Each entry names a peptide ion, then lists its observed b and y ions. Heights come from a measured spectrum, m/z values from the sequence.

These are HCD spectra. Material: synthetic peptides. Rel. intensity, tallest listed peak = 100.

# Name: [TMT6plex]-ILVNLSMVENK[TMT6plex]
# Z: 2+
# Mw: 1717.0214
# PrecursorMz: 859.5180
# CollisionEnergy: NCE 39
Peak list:
343.254 100 (b1)
376.276 53 (y1)
456.338 83 (b2)
490.319 36 (y2)
555.407 44 (b3)
619.361 31 (y3)
669.450 45 (b4)
718.430 21 (y4)
782.534 15 (b5)
849.470 14 (y5)
869.566 22 (b6)
936.502 26 (y6)
1000.606 11 (b7)
1049.586 12 (y7)
1099.675 7 (b8)
1163.629 20 (y8)
1228.717 5 (b9)
1262.698 12 (y9)
1375.782 14 (y10)

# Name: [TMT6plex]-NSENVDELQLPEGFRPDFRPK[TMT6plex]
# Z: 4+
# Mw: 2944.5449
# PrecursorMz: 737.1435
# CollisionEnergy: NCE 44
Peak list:
237.168 5 (y2^2)
315.218 4 (y3^2)
344.213 29 (b1)
376.276 22 (y1)
388.753 73 (y4^2)
431.245 28 (b2)
473.328 85 (y2)
494.793 2 (y6^2)
525.626 1 (y11^3)
560.288 53 (b3)
629.430 2 (y3)
674.331 100 (b4)
674.888 10 (y9^2)
773.399 26 (b5)
776.498 49 (y4)
787.936 14 (y11^2)
844.478 4 (y12^2)
888.426 84 (b6)
908.507 3 (y13^2)
965.049 2 (y14^2)
988.578 11 (y6)
1017.469 55 (b7)
1029.570 2 (y15^2)
1085.534 4 (b17^2)
1130.553 8 (b8)
1258.611 5 (b9)

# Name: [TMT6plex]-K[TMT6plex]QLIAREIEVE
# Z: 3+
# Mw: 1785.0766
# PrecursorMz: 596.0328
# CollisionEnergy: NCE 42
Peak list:
148.060 100 (y1)
247.129 27 (y2)
294.218 44 (b1^2)
358.247 69 (b2^2)
414.789 95 (b3^2)
471.331 100 (b4^2)
506.850 69 (b5^2)
584.900 12 (b6^2)
587.428 36 (b1)
649.421 15 (b7^2)
705.964 7 (b8^2)
715.487 8 (b2)
770.485 20 (b9^2)
828.571 7 (b3)
845.436 17 (y7)
958.520 24 (y8)
1071.604 17 (y9)
1199.663 19 (y10)

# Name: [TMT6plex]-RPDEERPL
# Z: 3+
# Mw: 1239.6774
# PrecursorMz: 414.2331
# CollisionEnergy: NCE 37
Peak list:
193.639 18 (b1^2)
229.155 51 (y2)
299.679 100 (b3^2)
364.200 15 (b4^2)
385.256 19 (y3)
386.271 8 (b1)
428.722 35 (b5^2)
483.324 4 (b2)
506.772 4 (b6^2)
514.298 32 (y4)
598.351 4 (b3)
643.341 32 (y5)
758.368 13 (y6)
855.421 21 (y7)
856.436 12 (b5)

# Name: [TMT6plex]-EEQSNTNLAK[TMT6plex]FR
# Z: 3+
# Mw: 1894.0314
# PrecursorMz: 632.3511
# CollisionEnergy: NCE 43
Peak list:
175.119 100 (y1)
322.187 25 (y2)
340.226 4 (y3^2)
359.213 83 (b1)
375.745 13 (y4^2)
432.287 15 (y5^2)
488.255 98 (b2)
539.832 7 (y7^2)
596.854 4 (y8^2)
616.314 72 (b3)
640.370 5 (y9^2)
679.445 9 (y3)
703.346 40 (b4)
750.482 23 (y4)
768.920 9 (y11^2)
787.433 5 (b10^2)
817.389 32 (b5)
860.967 15 (b11^2)
863.566 10 (y5)
918.437 10 (b6)
977.609 14 (y6)
1032.479 19 (b7)
1078.657 8 (y7)
1145.564 7 (b8)
1192.700 5 (y8)
1216.601 7 (b9)
1279.732 10 (y9)

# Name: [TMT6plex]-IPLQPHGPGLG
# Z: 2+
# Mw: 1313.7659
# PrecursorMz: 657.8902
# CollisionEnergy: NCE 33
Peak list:
343.198 32 (y4)
343.254 78 (b1)
400.219 43 (y5)
458.284 33 (b6^2)
486.795 43 (b7^2)
537.278 9 (y6)
553.391 16 (b3)
563.832 43 (b9^2)
620.374 47 (b10^2)
634.331 35 (y7)
681.450 100 (b4)
915.561 37 (b6)
972.526 51 (y10)

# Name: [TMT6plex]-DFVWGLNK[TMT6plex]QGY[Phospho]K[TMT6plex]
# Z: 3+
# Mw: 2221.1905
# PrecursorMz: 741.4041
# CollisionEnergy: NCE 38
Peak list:
345.197 100 (b1)
376.276 33 (y1)
492.266 71 (b2)
581.325 17 (y5^2)
591.334 81 (b3)
619.305 7 (y2)
638.347 17 (y6^2)
676.327 40 (y3)
694.889 7 (y7^2)
709.913 27 (b8^2)
723.400 30 (y8^2)
773.943 18 (b9^2)
777.413 26 (b4)
802.453 6 (b10^2)
816.439 26 (y9^2)
834.435 21 (b5)
865.973 7 (y10^2)
923.968 3 (b11^2)
939.508 14 (y11^2)
947.519 13 (b6)
1061.562 7 (b7)
1161.643 2 (y5)

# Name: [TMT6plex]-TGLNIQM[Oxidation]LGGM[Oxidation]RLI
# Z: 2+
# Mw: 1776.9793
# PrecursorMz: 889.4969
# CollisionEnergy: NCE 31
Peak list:
245.186 9 (y2)
331.218 100 (b1)
388.239 41 (b2)
401.287 28 (y3)
501.323 87 (b3)
548.323 6 (y4)
605.344 6 (y5)
615.366 76 (b4)
662.365 31 (y6)
728.450 74 (b5)
767.408 46 (b12^2)
775.449 20 (y7)
823.950 39 (b13^2)
856.509 67 (b6)
1003.544 19 (b7)
1050.543 11 (y9)
1116.628 20 (b8)
1163.628 4 (y10)
1173.650 9 (b9)
1230.671 6 (b10)
1277.670 6 (y11)
1447.776 4 (y13)

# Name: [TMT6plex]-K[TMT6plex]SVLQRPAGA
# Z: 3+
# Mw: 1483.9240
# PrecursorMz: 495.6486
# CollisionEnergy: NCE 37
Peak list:
147.076 23 (y2)
218.114 8 (y3)
294.218 29 (b1^2)
315.166 52 (y4)
337.734 38 (b2^2)
387.268 80 (b3^2)
443.810 100 (b4^2)
471.267 9 (y5)
507.839 73 (b5^2)
585.890 6 (b6^2)
587.428 3 (b1)
599.326 17 (y6)
712.410 35 (y7)
773.529 3 (b3)
811.478 12 (y8)
886.613 3 (b4)
898.510 27 (y9)

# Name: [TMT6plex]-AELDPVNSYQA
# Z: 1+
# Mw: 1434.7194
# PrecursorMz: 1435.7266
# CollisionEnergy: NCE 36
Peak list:
301.207 12 (b1)
430.250 33 (b2)
543.334 13 (b3)
658.361 100 (b4)
755.414 9 (b5)
854.482 6 (b6)
968.525 8 (b7)
1055.557 4 (b8)

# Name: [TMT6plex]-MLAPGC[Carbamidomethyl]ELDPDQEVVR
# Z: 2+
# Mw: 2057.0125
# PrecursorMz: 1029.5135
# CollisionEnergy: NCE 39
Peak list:
175.119 17 (y1)
274.187 3 (y2)
361.211 52 (b1)
373.256 8 (y3)
474.295 57 (b2)
502.298 2 (y4)
545.332 50 (b3)
630.357 45 (y5)
699.406 2 (b5)
745.384 1 (y6)
842.437 100 (y7)
859.437 2 (b6)
957.464 2 (y8)
988.479 4 (b7)
1070.548 2 (y9)
1101.563 2 (b8)
1216.590 10 (b9)
1416.642 1 (y12)
1428.670 1 (b11)
1513.695 6 (y13)
1584.732 2 (y14)
1697.816 1 (y15)